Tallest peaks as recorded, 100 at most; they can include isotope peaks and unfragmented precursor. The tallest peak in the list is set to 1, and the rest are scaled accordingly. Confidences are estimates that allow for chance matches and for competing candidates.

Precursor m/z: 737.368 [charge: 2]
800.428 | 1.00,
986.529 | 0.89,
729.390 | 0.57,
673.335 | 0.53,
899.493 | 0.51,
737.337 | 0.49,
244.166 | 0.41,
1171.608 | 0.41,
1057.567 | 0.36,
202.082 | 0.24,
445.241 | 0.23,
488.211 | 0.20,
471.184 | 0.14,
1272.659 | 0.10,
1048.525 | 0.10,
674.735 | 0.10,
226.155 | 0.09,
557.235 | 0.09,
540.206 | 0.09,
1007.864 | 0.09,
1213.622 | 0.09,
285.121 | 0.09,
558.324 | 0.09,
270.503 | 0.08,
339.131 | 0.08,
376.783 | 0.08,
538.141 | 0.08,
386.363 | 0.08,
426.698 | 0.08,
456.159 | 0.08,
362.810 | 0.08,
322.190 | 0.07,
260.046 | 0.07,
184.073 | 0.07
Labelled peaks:
- y8, 800.428
- y10, 986.529
- y7, 729.390
- y9, 899.493
- y2, 244.166
- y12, 1171.608
- y11, 1057.567
- b2, 202.082
- y4, 445.241
- b5, 488.211
- b5-NH3, 471.184
- y13, 1272.659
- y2-H2O, 226.155
- b6-H2O, 557.235
- b3-H2O, 285.121
- y5, 558.324
- b2-H2O, 184.073
Best candidate: NSTNASVAGNISNPK (prob. 99%)
Formula: C59H100N20O24
Calculated monoisotopic mass: 1472.7219 Da
Share of listed intensity explained: 71%
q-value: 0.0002
Measured neutral mass: 1472.721 Da

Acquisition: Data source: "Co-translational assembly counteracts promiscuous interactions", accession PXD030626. The biological source of the sample is Saccharomyces cerevisiae. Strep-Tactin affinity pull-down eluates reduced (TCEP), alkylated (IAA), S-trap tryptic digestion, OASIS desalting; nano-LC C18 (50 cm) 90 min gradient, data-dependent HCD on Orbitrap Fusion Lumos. Experimental condition: material: affinity pull-down eluate. Proteins were digested with trypsin. Instrument | Orbitrap Fusion Lumos. Peaks come from MaxQuant's processed lists, in which most multiply charged fragments are given as 1+.